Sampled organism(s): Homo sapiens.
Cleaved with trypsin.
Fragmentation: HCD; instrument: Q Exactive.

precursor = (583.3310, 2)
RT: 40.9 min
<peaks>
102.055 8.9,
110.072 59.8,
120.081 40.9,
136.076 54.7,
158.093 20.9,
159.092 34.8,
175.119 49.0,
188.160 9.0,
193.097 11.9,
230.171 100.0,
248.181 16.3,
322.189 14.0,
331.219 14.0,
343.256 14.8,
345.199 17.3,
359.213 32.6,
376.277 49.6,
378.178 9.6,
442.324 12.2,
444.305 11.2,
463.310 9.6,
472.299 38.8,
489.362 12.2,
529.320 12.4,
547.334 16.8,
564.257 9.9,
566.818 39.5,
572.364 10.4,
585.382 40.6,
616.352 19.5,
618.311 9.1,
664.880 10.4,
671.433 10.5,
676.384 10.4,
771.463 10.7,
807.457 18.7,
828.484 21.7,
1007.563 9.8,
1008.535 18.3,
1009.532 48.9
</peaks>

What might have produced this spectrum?
(+229.16)-ELLWGYR
Chance of being right: 0.90
Other contenders: (+229.16)-EILWGYR (0.10)

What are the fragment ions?
175.12 -> y1, 807.46 -> y6, 359.21 -> b1, 472.30 -> b2, 585.38 -> b3, 771.46 -> b4, 828.48 -> b5, 158.09 -> y1-NH3, 378.18 -> y3-NH3, 564.26 -> y4-NH3, 331.22 -> a1, 444.31 -> a2, 102.06 -> immonium E, 136.08 -> immonium Y, 159.09 -> immonium W, 230.17 -> tag ion